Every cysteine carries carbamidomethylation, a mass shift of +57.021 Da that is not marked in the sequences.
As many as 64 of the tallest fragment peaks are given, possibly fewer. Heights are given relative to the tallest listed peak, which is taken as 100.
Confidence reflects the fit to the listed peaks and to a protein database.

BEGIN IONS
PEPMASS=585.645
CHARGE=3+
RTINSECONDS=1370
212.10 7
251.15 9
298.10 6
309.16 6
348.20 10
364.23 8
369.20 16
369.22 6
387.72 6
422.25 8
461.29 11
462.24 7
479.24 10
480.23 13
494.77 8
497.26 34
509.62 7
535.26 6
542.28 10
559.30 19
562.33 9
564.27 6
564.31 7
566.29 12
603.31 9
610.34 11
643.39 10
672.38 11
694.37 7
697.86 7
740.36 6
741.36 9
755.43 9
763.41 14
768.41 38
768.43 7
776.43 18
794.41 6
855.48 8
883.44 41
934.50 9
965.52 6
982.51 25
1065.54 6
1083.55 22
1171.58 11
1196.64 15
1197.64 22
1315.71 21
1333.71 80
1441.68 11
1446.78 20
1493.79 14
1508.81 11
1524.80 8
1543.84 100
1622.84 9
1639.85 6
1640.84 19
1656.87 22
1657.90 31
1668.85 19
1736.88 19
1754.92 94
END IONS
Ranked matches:
1. PNPIHLTVDTGLQHGR	0.99
Molecular formula: C76H123N25O23
Monoisotopic mass: 1753.9224 Da
Explained intensity: 73%
Source protein: Eukaryotic translation initiation factor 3 subunit F (Eif3f, Q9DCH4)
Precursor neutral mass: 1753.913 Da
Specificity: one end was not made by the enzyme
Stretches of unproven order: T10-G11, H14-R16
Assignments: 369.20 [y3], 497.26 [y4], 610.34 [y5], 768.41 [y7], 883.44 [y8], 982.51 [y9], 1083.55 [y10], 542.28 [y10++], 1196.64 [y11], 1333.71 [y12], 1446.78 [y13], 1543.84 [y14], 1657.90 [y15], 212.10 [b2], 309.16 [b3], 422.25 [b4], 559.30 [b5], 672.38 [b6], 480.23 [y4-NH3], 1065.54 [y10-H2O], 1315.71 [y12-H2O], 763.41 [y14-H2O++], 1639.85 [y15-H2O], 1640.84 [y15-NH3], 755.43 [b7-H2O], 855.48 [b8-NH3], 1754.92 [parent], 251.15 [int IH], 348.20 [int PIH], 364.23 [int IHL], 461.29 [int PIHL], 462.24 [int NPIH], 562.33 [int PIHLT], 1197.64 [y11 M+1]

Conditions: Species sampled: Mus musculus. Proteins were digested with trypsin. Mass spectrometer: Q Exactive HF. Fragmentation method: CID.